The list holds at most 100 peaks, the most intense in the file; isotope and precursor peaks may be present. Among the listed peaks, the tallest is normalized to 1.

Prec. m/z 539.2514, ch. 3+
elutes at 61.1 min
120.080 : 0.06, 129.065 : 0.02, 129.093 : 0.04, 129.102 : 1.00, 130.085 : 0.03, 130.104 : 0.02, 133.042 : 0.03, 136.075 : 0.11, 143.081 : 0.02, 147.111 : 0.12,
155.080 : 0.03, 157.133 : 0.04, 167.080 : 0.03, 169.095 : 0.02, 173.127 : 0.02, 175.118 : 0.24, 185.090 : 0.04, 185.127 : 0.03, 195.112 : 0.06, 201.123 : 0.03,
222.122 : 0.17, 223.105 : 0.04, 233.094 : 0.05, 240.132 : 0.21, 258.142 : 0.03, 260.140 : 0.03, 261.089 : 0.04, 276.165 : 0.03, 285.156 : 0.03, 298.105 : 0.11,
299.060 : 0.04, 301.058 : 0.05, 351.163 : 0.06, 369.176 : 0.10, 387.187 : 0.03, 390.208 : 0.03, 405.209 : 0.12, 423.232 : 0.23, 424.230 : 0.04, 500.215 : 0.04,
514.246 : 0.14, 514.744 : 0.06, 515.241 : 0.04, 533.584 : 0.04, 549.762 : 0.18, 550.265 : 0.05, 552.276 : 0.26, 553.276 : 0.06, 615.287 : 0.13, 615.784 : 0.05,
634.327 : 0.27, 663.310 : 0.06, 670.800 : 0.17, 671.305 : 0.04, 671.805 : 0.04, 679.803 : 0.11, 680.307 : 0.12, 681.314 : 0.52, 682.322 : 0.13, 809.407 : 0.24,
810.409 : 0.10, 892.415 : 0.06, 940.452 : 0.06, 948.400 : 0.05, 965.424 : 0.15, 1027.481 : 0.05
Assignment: EKEMASMKEEFTR, probability 99%
Modifications: none | Chemical formula: C67H110N18O24S2 | Calculated mass: 1614.7382 Da | Cleavages seen: 11 of 12 | From protein: Myosin-7 (MYH7, P12883) | Position in protein: 846-858 | Neutral mass: 1614.732 Da
Assigned peaks: 120.08: imm(F); 175.12: y1+; 185.09: b3-H2O++; 233.09: int EM-CO; 240.13: b2-H2O+; 258.14: b2+; 260.14: int MK; 261.09: int EM; 276.17: y2+; 369.18: b3-H2O+; 387.19: b3+; 405.21: y6++; 423.23: y3+; 500.22: b4-H2O+; 514.25: y8++; 514.74: y8++ isotope; 515.24: y8++ 2nd isotope; 533.58: parent-NH3+++; 549.76: y9++; 550.27: y9++ isotope; 552.28: y4+; 553.28: y4+ isotope; 615.29: y10++; 615.78: y10++ isotope; 663.31: y5-H2O+; 670.80: b11++; 671.31: b11++ isotope; 671.81: b11++ 2nd isotope; 679.80: y11++; 680.31: y11++ isotope; 681.31: y5+; 682.32: y5+ isotope; 809.41: y6+; 810.41: y6+ isotope; 940.45: y7+; 1027.48: y8+

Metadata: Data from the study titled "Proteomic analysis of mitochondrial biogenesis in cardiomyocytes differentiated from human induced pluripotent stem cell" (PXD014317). The study covers Homo sapiens and Mus musculus. Experimental condition: material: iPSC-derived cardiomyocytes; time: day 115 of differentiation; extract: mitochondria-enriched protein extract. Digestion enzyme: trypsin. Analysis was carried out on Q Exactive.